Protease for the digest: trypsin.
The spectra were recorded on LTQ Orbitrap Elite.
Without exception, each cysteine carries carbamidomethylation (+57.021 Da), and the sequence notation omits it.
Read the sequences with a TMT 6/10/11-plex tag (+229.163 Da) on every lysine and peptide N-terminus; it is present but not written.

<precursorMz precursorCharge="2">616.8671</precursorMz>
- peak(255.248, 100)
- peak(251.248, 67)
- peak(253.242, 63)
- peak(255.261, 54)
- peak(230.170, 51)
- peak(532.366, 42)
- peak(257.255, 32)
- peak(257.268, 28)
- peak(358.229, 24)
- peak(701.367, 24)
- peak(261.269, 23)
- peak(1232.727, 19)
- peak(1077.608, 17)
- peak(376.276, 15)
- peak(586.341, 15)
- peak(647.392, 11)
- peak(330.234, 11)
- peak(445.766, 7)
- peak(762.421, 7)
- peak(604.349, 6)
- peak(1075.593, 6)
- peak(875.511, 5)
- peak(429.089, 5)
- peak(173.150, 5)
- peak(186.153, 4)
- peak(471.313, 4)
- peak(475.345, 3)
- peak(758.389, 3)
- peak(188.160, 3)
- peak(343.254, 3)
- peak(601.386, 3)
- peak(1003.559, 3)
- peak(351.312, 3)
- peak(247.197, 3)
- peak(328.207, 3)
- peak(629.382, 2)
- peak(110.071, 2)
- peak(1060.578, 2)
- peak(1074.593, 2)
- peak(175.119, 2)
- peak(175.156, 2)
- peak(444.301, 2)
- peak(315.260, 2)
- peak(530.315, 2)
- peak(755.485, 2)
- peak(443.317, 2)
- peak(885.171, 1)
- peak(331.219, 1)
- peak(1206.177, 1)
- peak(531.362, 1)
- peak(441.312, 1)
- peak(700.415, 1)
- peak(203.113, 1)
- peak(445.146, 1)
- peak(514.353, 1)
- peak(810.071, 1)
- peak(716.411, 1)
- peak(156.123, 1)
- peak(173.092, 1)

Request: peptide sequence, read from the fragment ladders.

The neutral mass is 1231.720 Da for the 2+ precursor at m/z 616.8671.

y series, read from the C-terminus, beginning at water plus a proton (19.018):
y1 376.276: +357.258 = K(+229.16)
y2 475.345: +99.069 = V
y3 532.366: +57.021 = G
y4 647.392: +115.026 = maybe D
y5 762.421: +115.029 = D
y6 875.511: +113.090 = L/I
Remaining mass between the last y ion and MH+: 357.22 = Q with the terminal +229.16

In the b series, reading runs from the N-terminus and begins at a proton (1.007):
b1 358.229: +357.222 = Q with the terminal +229.16
b2 471.313: +113.084 = L/I
b3 586.341: +115.028 = D
b4 701.367: +115.026 = maybe D
b5 758.389: +57.022 = G
From the final b ion to the whole peptide (MH+ minus water): 456.33 = perhaps K(+229.16) + V (order unknown)

These singly charged ions give only part of the sequence: QLD[115.026]GVK. Leu and Ile weigh the same, so both are written L.

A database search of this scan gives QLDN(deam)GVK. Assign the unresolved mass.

115.026: N(deam), 115.027 by calculation
Its calculated mass is 1231.718 Da, and the precursor gives 1231.720.

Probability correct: 99%
Peak labels: 230.170 [intact tag], 330.234 [a1], 358.229 [b1], 376.276 [y1], 443.317 [a2], 471.313 [b2], 475.345 [y2], 514.353 [y3-H2O], 532.366 [y3], 586.341 [b3], 629.382 [y4-H2O], 647.392 [y4], 701.367 [b4], 758.389 [b5], 762.421 [y5], 875.511 [y6], 1232.727 [p]